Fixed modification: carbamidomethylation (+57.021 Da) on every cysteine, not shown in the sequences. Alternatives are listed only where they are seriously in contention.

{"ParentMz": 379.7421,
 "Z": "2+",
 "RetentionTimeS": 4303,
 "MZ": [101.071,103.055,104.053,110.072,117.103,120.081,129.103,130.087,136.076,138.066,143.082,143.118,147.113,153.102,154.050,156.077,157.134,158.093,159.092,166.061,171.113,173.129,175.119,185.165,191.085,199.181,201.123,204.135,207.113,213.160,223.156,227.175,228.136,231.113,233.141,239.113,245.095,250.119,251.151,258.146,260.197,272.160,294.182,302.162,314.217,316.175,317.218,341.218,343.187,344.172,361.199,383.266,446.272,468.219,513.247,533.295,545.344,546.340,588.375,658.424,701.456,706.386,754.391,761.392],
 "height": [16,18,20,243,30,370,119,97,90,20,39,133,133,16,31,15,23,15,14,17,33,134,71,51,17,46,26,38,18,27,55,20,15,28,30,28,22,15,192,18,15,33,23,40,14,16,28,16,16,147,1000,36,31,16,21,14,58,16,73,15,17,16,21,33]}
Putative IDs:
#1 GLSLQIK - tentative, 60%
Neutral mass: 757.470 Da
Fragment matches: 147.11 is y1, 260.20 is y2, 588.38 is y5, 701.46 is y6, 171.11 is b2, 258.15 is b3, 129.10 is y1-H2O, 130.09 is y1-NH3, 153.10 is b2-H2O, 143.12 is a2, 101.07 is imm. Q

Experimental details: Experimental condition: organism: Gallus gallus; fraction: high-pH fraction 7. Digestion protease: trypsin. The instrument was Q Exactive, and the fragmentation method was HCD.